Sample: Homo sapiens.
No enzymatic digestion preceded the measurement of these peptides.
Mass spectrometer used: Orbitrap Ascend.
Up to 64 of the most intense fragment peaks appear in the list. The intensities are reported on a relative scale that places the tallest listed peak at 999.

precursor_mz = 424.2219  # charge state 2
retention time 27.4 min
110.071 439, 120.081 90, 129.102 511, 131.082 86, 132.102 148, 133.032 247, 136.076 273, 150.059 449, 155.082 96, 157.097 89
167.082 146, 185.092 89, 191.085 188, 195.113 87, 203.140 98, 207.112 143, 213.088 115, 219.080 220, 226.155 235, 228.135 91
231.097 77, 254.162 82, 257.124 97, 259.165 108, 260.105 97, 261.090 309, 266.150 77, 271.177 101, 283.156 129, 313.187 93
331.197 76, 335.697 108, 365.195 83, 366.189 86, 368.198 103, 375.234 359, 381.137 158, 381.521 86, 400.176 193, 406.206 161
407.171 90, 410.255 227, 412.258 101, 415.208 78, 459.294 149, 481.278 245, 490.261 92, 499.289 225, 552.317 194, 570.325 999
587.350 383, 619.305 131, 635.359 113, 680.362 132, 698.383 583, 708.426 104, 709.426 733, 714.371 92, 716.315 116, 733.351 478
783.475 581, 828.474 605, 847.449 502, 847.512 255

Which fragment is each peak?
- 150.059: y(1)
- 226.155: b(2)
- 260.105: y(2)-18
- 261.090: y(2)-17
- 313.187: b(3)
- 412.258: b(4)
- 481.278: b(5)-18
- 499.289: b(5)
- 552.317: b(6)-18
- 570.325: b(6)
- 698.383: b(7)

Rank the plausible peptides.
KPSVSAQM
Probability: 0.99
Other contenders: n/a

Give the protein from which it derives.
Tensin-3 (TNS3, Q68CZ2), residues 569 to 576.

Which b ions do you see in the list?
b2, b3, b4, b5, b6 and b7.